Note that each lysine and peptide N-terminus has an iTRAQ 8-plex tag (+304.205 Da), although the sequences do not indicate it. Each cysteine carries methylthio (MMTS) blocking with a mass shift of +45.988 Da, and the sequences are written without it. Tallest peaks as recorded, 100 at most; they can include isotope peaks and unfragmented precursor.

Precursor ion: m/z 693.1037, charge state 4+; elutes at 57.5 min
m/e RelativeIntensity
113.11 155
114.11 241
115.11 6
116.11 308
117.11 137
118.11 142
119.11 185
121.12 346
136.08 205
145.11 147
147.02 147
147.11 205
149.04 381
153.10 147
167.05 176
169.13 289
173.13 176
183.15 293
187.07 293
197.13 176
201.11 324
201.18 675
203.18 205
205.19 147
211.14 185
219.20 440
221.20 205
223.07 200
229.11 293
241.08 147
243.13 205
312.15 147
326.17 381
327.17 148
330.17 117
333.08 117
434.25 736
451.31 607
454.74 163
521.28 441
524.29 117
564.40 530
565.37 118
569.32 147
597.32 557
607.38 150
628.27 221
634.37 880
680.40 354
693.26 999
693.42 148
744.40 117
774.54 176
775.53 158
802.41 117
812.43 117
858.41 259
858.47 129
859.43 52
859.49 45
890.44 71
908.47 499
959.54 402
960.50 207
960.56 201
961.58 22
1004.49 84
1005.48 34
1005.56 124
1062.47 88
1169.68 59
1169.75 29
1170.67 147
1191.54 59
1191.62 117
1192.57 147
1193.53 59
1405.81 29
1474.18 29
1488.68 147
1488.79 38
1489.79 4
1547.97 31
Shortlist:
#1 EYFGGFGEVESIELPMDNK (high)
PTMs: only the fixed ones
Chemical formula: C111[13C]14H189N27[15N]2O39S
Theoretical neutral mass: 2768.3829 Da
Precursor error: +1.0 ppm
Explained intensity: 30%
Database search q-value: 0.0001
Protein match: Heterogeneous nuclear ribonucleoprotein D0 (HNRNPD, Q14103)
Protein's organism: Homo sapiens
Precursor neutral mass: 2768.386 Da
Order not fixed by the main ion series: G7-E8, V9-L14, P15-M16
Fragment assignments: 113.11 (reporter), 114.11 (reporter), 115.11 (reporter), 116.11 (reporter), 117.11 (reporter), 118.11 (reporter), 119.11 (reporter), 121.12 (reporter), 434.25 (b1), 451.31 (y1), 454.74 (y5^2), 565.37 (y2), 569.32 (a2), 597.32 (b2), 680.40 (y3), 744.40 (b3), 858.41 (b5), 908.47 (y5), 1004.49 (y16-H2O^2), 1005.48 (b6), 1191.54 (b8), 1488.68 (b11-H2O)

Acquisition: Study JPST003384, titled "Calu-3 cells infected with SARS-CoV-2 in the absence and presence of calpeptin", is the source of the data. The sample under study is from Homo sapiens. Sample details: strain: Calu-3; material: cells. Proteins were digested with trypsin. The data come from TripleTOF 5600.